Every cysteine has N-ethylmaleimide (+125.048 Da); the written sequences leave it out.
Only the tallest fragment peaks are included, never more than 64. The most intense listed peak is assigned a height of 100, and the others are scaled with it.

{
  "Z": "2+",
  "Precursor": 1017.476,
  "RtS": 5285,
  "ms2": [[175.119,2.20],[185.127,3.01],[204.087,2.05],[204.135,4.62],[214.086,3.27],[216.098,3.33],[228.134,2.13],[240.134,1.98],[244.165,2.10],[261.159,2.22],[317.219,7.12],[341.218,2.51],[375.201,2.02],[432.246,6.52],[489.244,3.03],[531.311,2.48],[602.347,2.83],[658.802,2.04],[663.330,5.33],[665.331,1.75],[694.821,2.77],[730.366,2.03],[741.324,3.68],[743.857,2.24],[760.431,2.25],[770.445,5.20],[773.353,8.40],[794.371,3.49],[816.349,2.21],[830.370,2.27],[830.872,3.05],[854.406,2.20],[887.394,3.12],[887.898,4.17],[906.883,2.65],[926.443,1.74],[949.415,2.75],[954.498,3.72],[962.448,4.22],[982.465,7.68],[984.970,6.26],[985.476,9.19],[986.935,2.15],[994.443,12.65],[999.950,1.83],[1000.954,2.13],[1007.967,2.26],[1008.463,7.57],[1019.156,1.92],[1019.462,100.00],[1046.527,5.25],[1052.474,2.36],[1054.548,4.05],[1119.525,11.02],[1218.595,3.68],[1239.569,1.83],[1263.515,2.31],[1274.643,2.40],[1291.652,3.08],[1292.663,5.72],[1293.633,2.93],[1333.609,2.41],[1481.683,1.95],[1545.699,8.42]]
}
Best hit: FLNNPDDVHGAIQECAR[Label:13C(6)15N(4)]
Match confidence: secure, 99%
Formula: C80[13C]6H130N22[15N]4O29S
Calculated monoisotopic mass: 2032.9300 Da
Matched intensity: 26%
Protein: Negative elongation factor D (TH1, Q24134)
Location: 200-216
Taxon: Drosophila melanogaster
Order not fixed by the main ion series: F1-L2, P5-D6, G10-A11, Q13-A16
Annotation:
| m/z | ion |
|---|---|
| 1119.53 | y9 |
| 1545.70 | y13 |
| 773.35 | y13++ |
| 982.47 | y8 |
| 1008.46 | precursor-H2O++ |
| 887.90 | y15++ isotope |
| 741.32 | y5 |
| 1218.60 | y10 |
| 887.39 | y15++ |
| 830.87 | y14++ isotope |
| 489.24 | b4 |
| 185.13 | y1 |
| 1293.63 | b12 |
| 1333.61 | y11 |
| 1052.47 | b9 |
| 830.37 | y14++ |
| 261.16 | b2 |
| 816.35 | b7 |
| 854.41 | y6 |
| 658.80 | y11-NH3++ |
| 375.20 | b3 |

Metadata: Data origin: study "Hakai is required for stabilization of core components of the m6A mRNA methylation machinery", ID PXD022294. Organism(s): Drosophila melanogaster. Experimental condition: strain: S2R+; material: cells; silac mix: Hakai knockdown (heavy) vs lacZ control knockdown (light), forward. The protein sample was treated with trypsin for digestion. The spectra come from Q Exactive Plus, and fragmentation was by HCD.